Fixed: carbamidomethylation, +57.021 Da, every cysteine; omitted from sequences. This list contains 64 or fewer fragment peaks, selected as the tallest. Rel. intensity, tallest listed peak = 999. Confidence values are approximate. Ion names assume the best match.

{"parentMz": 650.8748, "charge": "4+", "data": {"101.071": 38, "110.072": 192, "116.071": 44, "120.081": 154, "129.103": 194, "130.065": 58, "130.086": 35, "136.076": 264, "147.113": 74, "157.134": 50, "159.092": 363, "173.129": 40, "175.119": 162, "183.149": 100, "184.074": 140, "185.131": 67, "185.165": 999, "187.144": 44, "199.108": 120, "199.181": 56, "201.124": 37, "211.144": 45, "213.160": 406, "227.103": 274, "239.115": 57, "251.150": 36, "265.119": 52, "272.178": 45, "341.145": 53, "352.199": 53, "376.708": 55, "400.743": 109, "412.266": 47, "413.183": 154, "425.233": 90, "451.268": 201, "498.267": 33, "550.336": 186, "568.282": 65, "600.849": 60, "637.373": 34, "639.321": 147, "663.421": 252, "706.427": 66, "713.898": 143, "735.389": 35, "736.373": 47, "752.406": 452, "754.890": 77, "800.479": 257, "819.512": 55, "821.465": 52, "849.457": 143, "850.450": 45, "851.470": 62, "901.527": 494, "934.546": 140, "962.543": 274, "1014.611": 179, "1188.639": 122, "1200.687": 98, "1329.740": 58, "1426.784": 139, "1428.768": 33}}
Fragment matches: imm Q 101.071 | imm H 110.072 | imm Y 136.076 | imm W 159.092 | y1 175.119 | int. PL-CO 183.149 | a2 185.165 | int. PE-CO 199.108 | int. PL 211.144 | b2 213.160 | int. PE 227.103 | int. TH 239.115 | int. HL 251.150 | int. PQD 341.145 | int. ITH 352.199 | y6 2+ 400.743 | int. LAAR 412.266 | int. PEW 413.183 | y3 451.268 | y4 550.336 | y9 2+ 600.849 | y5 663.421 | y11 2+ 713.898 | y6 800.479 | y7 901.527 | y8 1014.611 | y9 1200.687 | y10 1329.740 | y11 1426.784
Top hit: LVLAARPQDPLPEWITHLVYLR
Confidence in the match: 99%
Mods: none
Molecular formula: C123H194N32O30
Monoisotopic mass: 2599.4639 Da
Precursor error: +2.4 ppm
Explained intensity: 64%
From protein: ABC transporter (NCU05226, Q7S8I2)
Residues: 246-267
Taxon: Neurospora crassa
Neutral mass: 2599.470 Da
Residues whose order the peaks leave open: L1-V2, L3-L11, Y20-L21

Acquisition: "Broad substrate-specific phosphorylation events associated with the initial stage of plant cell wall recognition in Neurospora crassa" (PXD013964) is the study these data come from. The origin of the sample is Neurospora crassa. Recorded for this sample: strain: FGSC 2489; genotype: wild type; medium: Vogel's salts, pre-grown on 2% sucrose; treatment: D-galacturonic acid + L-rhamnose; dose: 1 mM each; time: 2 minute. Proteins were digested with trypsin. Mass spectrometer used: Q Exactive.